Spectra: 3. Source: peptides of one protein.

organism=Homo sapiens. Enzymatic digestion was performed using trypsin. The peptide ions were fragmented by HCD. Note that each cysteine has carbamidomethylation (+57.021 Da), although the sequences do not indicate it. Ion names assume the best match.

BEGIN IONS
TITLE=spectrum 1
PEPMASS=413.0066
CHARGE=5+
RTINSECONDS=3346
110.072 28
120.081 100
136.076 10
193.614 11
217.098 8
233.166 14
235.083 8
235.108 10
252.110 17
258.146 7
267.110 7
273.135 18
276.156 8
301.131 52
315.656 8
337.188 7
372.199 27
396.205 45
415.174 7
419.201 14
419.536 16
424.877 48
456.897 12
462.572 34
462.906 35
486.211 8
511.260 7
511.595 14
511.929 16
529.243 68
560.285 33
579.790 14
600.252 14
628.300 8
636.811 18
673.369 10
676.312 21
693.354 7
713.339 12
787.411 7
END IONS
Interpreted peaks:
276.156: y2
560.285: y4
673.369: y5
337.188: y5^2
787.411: y6
511.260: y8^2
579.790: y9^2
636.811: y10^2
424.877: y10^3
693.354: y11^2
462.572: y11^3
511.595: y12^3
301.131: b2
529.243: b4
676.312: b5
258.146: y2-H2O
628.300: y10-NH3^2
396.205: b3-H2O
273.135: a2
235.108: internal YA
252.110: internal NH
267.110: internal HE
415.174: internal NHY
486.211: internal NHYA
110.072: Imm-H
120.081: Imm-F
136.076: Imm-Y
462.906: y11^3+i
511.929: y12^3+i
Suggested sequence: HYLDFINHYANLFHEK - 0.99

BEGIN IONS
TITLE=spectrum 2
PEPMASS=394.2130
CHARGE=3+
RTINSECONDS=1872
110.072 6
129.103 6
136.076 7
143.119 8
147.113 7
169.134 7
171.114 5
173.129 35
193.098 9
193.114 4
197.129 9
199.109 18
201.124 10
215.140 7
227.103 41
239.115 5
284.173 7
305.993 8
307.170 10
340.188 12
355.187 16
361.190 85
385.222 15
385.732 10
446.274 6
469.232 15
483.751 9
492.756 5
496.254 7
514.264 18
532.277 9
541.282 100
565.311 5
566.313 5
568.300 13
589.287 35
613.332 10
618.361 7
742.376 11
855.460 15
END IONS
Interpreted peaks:
147.113: y1
284.173: y2
385.222: y3
193.114: y3^2
514.264: y4
613.332: y5
307.170: y5^2
742.376: y6
855.460: y7
492.756: y8^2
541.282: y9^2
361.190: y9^3
197.129: b2
568.300: b5
129.103: y1-H2O
496.254: y4-H2O
483.751: y8-H2O^2
532.277: y9-H2O^2
169.134: a2
199.109: internal PQ[Deamidated]-CO
227.103: internal PQ[Deamidated]
239.115: internal TH
340.188: internal PQ[Deamidated]I
469.232: internal PQ[Deamidated]IE
110.072: Imm-H
Suggested sequence: VPQ[Deamidated]IEVETHK - 0.99

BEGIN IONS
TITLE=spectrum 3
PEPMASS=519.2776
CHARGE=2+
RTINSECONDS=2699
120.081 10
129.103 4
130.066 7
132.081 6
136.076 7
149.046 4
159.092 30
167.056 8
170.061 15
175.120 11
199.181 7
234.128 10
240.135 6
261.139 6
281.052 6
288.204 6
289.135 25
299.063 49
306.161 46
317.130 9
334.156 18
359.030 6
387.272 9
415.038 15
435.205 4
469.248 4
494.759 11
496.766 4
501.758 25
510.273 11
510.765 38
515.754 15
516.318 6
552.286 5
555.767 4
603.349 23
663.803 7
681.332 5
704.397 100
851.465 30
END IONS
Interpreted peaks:
175.120: y1
288.204: y2
387.272: y3
516.318: y4
603.349: y5
704.397: y6
851.465: y7
334.156: b2
435.205: b3
306.161: a2
510.273: parent-H2O^2
510.765: parent-NH3^2
120.081: Imm-F
159.092: Imm-W
Suggested sequence: WFTSQ[Deamidated]VIR - 0.99

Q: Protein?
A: Cytoplasmic dynein 1 heavy chain 1 (DYNC1H1, Q14204).